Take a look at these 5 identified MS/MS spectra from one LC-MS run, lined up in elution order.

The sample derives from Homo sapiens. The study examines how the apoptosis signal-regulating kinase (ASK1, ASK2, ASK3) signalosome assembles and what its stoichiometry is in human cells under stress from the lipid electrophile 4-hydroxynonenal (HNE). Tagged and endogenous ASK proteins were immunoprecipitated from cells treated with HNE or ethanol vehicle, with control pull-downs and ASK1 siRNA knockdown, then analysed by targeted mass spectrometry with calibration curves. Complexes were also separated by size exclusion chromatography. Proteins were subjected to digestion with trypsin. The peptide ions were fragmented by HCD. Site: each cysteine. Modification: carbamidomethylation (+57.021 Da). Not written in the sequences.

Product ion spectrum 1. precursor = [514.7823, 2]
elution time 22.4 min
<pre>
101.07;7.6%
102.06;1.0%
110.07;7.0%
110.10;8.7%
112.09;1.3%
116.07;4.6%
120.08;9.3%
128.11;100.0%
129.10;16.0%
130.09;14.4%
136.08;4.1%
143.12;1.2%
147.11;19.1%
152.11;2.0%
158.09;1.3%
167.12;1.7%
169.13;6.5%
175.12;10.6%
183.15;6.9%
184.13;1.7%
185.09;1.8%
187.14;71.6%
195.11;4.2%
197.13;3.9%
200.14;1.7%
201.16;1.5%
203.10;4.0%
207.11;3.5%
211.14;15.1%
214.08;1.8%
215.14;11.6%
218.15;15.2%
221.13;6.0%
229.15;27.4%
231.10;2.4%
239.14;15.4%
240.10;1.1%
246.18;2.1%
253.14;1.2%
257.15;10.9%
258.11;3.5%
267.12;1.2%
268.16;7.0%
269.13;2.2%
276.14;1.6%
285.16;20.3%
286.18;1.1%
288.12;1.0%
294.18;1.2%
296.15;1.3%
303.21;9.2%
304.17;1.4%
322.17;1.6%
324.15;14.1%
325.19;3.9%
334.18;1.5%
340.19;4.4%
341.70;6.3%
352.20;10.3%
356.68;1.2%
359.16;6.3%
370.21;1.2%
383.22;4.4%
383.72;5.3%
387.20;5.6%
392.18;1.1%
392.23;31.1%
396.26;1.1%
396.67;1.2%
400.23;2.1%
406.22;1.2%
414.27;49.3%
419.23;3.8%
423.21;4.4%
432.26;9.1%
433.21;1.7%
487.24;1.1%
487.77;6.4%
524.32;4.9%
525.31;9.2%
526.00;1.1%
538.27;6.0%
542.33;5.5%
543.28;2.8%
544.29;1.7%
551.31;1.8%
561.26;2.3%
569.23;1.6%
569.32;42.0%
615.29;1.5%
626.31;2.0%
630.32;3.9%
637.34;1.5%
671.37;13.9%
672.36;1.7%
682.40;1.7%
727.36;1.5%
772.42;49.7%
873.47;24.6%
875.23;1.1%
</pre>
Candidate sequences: {"[Acetyl]-LTTEQPVAK": "90%"}
Assignments:
y1	147.11
y2	218.15
y4	414.27
y5	542.33
y6	671.37
y7	772.42
y8	873.47
b2	257.15
b4	487.24
b5	615.29
y1-H2O	129.10
y1-NH3	130.09
y2-H2O	200.14
y5-NH3	525.31
b2-H2O	239.14
b3-H2O	340.19
a1	128.11
a2	229.15
internal PV-CO	169.13
internal TT-H2O	185.09
internal PV	197.13
internal TT	203.10
internal TE	231.10
internal EQ-H2O	240.10
internal EQ	258.11
internal PVA	268.16
internal QPV	325.19
internal TEQ	359.16
imm Q	101.07
imm E	102.06

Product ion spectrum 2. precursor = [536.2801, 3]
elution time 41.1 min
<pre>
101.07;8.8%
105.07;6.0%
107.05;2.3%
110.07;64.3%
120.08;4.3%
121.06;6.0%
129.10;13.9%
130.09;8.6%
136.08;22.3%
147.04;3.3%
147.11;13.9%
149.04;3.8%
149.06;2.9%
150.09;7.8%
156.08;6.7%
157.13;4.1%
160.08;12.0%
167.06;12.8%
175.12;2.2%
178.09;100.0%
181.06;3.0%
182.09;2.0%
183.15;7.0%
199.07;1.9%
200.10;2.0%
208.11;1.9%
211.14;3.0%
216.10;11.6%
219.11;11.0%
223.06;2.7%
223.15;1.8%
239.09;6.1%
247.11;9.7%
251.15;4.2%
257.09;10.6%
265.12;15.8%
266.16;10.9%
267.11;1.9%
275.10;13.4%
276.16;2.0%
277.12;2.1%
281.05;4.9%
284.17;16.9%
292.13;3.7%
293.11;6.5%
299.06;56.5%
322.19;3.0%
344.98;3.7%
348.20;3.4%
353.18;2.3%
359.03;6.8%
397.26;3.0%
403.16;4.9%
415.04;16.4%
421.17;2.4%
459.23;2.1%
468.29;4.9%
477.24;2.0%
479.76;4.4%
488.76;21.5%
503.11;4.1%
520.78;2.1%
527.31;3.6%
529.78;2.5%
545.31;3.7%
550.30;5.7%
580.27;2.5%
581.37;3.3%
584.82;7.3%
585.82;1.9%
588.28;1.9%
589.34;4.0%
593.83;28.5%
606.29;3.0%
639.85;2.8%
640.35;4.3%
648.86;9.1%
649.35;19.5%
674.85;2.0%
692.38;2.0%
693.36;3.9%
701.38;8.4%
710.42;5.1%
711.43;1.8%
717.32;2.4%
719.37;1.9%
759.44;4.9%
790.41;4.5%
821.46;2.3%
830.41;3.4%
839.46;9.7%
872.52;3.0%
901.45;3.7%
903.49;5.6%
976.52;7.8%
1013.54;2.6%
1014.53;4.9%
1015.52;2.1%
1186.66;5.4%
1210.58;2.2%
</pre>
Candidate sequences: {"[Acetyl]-YSQPLHEEIALHK": "99%"}
Assignments:
y1	147.11
y2	284.17
y3	397.26
y4	468.29
y5	581.37
y6	710.42
y7	839.46
y8	976.52
y8^2	488.76
y9^2	545.31
y10	1186.66
y10^2	593.83
y12^2	701.38
b2	293.11
b3	421.17
b10	1210.58
y1-H2O	129.10
y1-NH3	130.09
y2-H2O	266.16
y8-H2O^2	479.76
y10-H2O^2	584.82
y11-H2O^2	648.86
y11-NH3^2	649.35
b2-H2O	275.10
b3-H2O	403.16
a1	178.09
a2	265.12
internal PL-CO	183.15
internal PL	211.14
internal SQ	216.10
internal LH-CO	223.15
internal LH	251.15
internal HE	267.11
internal ALH	322.19
internal PLH	348.20
internal PLHE	477.24
internal PLHEE	606.29
internal PLHEEI	719.37
imm Q	101.07
imm H	110.07
imm Y	136.08

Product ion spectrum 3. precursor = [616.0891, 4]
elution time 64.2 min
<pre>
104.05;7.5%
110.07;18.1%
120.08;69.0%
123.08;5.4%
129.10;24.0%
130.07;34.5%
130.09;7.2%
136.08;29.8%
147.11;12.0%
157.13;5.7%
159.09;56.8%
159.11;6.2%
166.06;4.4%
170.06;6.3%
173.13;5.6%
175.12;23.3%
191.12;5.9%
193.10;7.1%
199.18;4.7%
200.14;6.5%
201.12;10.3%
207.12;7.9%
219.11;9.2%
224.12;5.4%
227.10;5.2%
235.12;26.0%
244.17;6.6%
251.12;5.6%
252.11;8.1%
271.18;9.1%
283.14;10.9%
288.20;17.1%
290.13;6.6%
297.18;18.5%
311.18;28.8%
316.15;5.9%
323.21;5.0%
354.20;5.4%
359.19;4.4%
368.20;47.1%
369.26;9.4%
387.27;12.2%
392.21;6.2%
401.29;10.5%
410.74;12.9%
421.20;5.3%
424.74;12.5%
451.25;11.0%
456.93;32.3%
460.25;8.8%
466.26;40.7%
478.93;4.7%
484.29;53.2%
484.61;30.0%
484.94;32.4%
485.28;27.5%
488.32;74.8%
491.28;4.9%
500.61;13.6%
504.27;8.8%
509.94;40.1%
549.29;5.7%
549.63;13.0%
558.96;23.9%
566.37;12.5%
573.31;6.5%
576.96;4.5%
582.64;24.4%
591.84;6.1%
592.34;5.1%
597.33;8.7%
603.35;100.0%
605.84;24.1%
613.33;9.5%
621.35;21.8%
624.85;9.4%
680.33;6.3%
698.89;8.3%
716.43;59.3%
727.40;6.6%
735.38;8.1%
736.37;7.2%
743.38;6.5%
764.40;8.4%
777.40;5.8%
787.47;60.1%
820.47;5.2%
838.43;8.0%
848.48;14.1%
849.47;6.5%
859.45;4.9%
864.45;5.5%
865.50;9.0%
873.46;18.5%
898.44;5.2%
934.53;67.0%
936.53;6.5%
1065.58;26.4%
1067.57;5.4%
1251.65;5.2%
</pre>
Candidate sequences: {"VLRN[Deamidated]HNIKPHWMFALDSIIR": "99%"}
Assignments:
y1	175.12
y2	288.20
y3	401.29
y4	488.32
y5	603.35
y6	716.43
y7	787.47
y8	934.53
y9	1065.58
y10	1251.65
y12^2	743.38
b3	369.26
b4	484.29
b5	621.35
b5^2	311.18
b6	735.38
b6^2	368.20
b7	848.48
b7^2	424.74
b10^2	605.84
b11^2	698.89
b11^3	466.26
b12^2	764.40
b12^3	509.94
b13^3	558.96
b14^2	873.46
b14^3	582.64
y2-NH3	271.18
b6-H2O^2	359.19
b10-NH3^2	597.33
b14-H2O^2	864.45
internal SI-CO	173.13
internal FA-CO	191.12
internal SI	201.12
internal PH-CO	207.12
internal FA	219.11
internal PH	235.12
internal HN	252.11
internal LDS	316.15
internal PHW	421.20
internal KPHW	549.29
imm M	104.05
imm H	110.07
imm F	120.08
imm W	159.09

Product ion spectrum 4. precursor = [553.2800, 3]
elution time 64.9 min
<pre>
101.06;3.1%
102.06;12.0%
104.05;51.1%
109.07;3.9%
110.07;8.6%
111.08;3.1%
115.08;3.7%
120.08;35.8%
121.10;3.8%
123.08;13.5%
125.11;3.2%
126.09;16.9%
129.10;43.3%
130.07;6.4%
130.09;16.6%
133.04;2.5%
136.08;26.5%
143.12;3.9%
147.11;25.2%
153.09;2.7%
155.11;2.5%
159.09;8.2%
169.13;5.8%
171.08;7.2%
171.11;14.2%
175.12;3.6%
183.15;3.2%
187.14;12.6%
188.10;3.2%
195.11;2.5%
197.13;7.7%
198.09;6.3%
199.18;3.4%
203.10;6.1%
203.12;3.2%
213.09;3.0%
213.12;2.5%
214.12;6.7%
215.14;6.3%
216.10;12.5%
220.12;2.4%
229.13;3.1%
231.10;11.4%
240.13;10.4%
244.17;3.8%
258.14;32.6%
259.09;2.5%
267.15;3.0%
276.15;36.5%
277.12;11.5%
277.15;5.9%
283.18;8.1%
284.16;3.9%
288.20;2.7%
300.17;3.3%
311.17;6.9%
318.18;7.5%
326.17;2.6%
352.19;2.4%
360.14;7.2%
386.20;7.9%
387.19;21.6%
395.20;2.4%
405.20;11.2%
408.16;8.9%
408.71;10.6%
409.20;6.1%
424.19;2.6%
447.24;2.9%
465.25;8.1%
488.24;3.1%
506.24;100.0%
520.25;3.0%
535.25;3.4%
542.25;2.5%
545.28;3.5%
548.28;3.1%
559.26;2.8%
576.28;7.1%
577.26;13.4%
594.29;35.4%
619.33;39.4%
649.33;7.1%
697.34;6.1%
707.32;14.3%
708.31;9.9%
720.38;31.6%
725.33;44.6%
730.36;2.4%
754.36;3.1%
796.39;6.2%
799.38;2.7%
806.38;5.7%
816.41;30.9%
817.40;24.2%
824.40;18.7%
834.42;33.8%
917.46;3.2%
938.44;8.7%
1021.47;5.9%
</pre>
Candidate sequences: {"[Acetyl]-KFFEMVNTITEEK": "99%"}
Assignments:
y1	147.11
y2	276.15
y3	405.20
y3^2	203.10
y4	506.24
y5	619.33
y6	720.38
y7	834.42
b1	171.11
b2	318.18
b3	465.25
b4	594.29
b5	725.33
b6	824.40
b7	938.44
b8^2	520.25
y1-H2O	129.10
y1-NH3	130.09
y2-H2O	258.14
y3-H2O	387.19
y4-H2O	488.24
y7-H2O	816.41
y7-NH3	817.40
y7-H2O^2	408.71
y7-NH3^2	409.20
b2-H2O	300.17
b3-H2O	447.24
b4-H2O	576.28
b4-NH3	577.26
b5-H2O	707.32
b5-NH3	708.31
b8-H2O	1021.47
a1	143.12
a5	697.34
internal TI-CO	187.14
internal NT-CO	188.10
internal TI-H2O	197.13
internal NT-H2O	198.09
internal TE-H2O	213.09
internal VN	214.12
internal TI	215.14
internal NT	216.10
internal TE	231.10
internal EE	259.09
internal FE	277.12
internal TEE	360.14
internal FEM	408.16
internal FFE	424.19
imm E	102.06
imm M	104.05
imm F	120.08

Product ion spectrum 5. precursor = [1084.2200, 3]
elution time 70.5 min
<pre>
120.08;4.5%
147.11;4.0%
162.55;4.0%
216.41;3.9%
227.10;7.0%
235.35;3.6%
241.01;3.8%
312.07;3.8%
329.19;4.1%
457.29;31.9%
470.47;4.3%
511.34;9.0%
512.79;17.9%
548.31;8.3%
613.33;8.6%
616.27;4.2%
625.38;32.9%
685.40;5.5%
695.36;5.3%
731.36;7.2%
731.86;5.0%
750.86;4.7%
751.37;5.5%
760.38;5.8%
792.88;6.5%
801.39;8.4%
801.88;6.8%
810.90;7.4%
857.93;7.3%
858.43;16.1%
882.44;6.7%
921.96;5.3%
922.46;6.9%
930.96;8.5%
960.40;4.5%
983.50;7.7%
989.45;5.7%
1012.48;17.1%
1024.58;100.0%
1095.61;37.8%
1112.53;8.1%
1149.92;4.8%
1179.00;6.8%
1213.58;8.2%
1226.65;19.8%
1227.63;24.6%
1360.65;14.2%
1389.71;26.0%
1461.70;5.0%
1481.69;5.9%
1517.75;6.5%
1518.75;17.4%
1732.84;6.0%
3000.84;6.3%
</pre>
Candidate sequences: {"RLAGINPCTETFTGTLQYMAPEIIDKGPR at M+1": "90%"}
Assignments:
y3	329.19
y4	457.29
y6	685.40
y9	1024.58
y9^2	512.79
y10	1095.61
y10^2	548.31
y11	1226.65
y12	1389.71
y12^2	695.36
y13	1517.75
b5	511.34
b6	625.38
b8	882.44
b9	983.50
b10	1112.53
b11	1213.58
b12	1360.65
b13	1461.70
b13^2	731.36
b14	1518.75
b16	1732.84
b17^2	930.96
b18^2	1012.48
y27-H2O^2	1481.69
b14-H2O^2	750.86
b14-NH3^2	751.37
b15-H2O^2	801.39
b15-NH3^2	801.88
b16-H2O^2	857.93
b16-NH3^2	858.43
b17-H2O^2	921.96
b17-NH3^2	922.46
imm F	120.08